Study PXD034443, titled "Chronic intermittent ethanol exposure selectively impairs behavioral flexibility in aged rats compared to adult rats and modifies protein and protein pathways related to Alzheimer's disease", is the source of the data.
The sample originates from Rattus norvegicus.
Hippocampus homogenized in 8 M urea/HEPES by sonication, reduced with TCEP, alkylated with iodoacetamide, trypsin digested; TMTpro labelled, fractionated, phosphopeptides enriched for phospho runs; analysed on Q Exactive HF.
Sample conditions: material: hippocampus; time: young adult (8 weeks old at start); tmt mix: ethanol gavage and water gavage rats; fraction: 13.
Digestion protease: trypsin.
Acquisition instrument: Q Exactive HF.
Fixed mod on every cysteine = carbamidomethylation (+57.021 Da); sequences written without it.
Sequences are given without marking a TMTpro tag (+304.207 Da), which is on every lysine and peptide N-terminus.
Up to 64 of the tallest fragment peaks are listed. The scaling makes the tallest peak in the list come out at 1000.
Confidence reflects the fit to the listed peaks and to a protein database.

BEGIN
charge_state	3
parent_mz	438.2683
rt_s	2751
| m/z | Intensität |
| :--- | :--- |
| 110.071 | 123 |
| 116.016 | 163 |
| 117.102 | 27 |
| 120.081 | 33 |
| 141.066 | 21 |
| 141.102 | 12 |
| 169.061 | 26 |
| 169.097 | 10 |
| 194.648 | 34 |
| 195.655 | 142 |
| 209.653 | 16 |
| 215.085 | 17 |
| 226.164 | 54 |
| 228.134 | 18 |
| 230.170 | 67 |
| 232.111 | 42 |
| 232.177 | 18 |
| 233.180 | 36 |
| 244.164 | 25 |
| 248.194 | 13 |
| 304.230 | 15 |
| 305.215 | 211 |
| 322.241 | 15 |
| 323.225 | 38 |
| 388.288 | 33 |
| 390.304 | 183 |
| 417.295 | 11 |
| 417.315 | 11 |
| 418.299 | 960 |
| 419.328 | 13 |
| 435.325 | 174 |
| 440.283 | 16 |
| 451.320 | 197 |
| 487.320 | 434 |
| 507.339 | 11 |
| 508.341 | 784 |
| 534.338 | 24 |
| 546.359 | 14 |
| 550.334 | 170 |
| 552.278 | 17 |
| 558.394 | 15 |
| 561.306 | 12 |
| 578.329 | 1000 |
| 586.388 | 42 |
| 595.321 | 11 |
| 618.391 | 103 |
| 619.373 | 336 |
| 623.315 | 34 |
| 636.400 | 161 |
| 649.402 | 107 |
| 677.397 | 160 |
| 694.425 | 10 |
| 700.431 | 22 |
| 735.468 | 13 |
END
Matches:
1) LGMAGQK 0.45
2) LGMAQGK 0.10
Neutral mass: 1311.783 Da
Fragment matches under the best match: 451.32 y1 | 226.16 y1++ | 636.40 y3 | 418.30 b1 | 677.40 b4 | 618.39 y3-H2O | 619.37 y3-NH3 | 390.30 a1 | 649.40 a4 | 305.22 whole tag